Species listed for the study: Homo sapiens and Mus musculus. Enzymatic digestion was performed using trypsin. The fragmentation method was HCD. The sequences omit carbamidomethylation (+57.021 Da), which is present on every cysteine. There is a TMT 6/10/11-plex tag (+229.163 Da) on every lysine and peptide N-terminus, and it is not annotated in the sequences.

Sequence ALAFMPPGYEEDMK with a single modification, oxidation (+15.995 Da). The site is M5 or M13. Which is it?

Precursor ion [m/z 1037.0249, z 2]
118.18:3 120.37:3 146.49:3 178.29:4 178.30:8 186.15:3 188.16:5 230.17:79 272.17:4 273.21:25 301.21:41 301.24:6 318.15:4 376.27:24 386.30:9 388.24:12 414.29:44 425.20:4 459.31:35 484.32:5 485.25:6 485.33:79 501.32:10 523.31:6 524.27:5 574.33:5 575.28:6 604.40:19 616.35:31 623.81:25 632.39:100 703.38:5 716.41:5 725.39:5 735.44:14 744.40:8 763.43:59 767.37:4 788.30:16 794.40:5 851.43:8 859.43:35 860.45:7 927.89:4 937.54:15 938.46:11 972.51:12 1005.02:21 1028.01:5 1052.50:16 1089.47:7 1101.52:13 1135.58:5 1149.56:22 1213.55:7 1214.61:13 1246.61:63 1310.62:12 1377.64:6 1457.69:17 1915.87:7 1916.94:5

Position of the modification: M13. Written out: ALAFMPPGYEEDM(ox)K. Placement on M13 fits b5 at 763.43, y8 at 1213.55 and y9 at 1310.62; placement on M5 does not.

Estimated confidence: 99%
Identified fragments: 230.17 (tag ion) | 273.21 (a1) | 301.21 (b1) | 376.27 (y1) | 386.30 (a2) | 414.29 (b2) | 459.31 (y2-CH4SO) | 485.33 (b3) | 523.31 (y2) | 574.33 (y3-CH4SO) | 604.40 (a4) | 632.39 (b4) | 703.38 (y4-CH4SO) | 735.44 (a5) | 763.43 (b5) | 767.37 (y4) | 1005.02 (parent-CH4SO^2+) | 1028.01 (parent-H2O^2+) | 1052.50 (y7-CH4SO) | 1149.56 (y8-CH4SO) | 1213.55 (y8) | 1246.61 (y9-CH4SO) | 1310.62 (y9) | 1377.64 (y10-CH4SO)